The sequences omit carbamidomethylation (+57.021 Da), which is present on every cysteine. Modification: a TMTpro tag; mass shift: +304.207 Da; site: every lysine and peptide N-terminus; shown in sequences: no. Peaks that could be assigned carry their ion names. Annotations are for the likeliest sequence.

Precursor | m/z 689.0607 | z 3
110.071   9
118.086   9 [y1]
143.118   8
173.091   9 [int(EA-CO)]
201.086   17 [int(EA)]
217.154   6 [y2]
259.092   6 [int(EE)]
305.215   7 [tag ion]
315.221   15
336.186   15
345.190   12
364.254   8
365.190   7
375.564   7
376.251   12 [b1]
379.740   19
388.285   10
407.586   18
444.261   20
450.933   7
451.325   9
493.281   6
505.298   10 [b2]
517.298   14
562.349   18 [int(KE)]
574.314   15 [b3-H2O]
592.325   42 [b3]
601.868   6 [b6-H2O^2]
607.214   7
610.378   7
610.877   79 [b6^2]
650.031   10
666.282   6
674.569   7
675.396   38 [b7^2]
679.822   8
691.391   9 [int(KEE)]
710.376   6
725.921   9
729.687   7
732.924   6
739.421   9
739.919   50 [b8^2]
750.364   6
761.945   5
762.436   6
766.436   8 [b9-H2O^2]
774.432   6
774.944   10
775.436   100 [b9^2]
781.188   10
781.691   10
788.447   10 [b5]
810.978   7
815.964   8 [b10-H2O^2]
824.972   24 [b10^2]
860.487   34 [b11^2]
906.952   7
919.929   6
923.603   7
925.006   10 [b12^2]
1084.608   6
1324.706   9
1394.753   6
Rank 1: AESPVKEEAVAEVV
Confidence in the match: 99%
Mods: only the fixed ones; Chemical formula: C79[13C]14H155N17[15N]4O30; Mass error: +0.1 ppm; Intensity explained: 59%; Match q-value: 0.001; Protein: Neurofilament medium polypeptide (NEFM, P07197); Position in protein: 734-747; Taxon: Homo sapiens; Cleavage: one end was not made by the enzyme

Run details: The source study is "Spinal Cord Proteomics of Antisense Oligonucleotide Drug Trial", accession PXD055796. Sample origin: Homo sapiens. Sample conditions: run type: fraction series; material: spinal cord tissue; extract: high-pH reversed-phase peptide fraction; fraction: 49. The digestion used trypsin. The fragmentation method was HCD, and the measurements were made on Orbitrap Astral.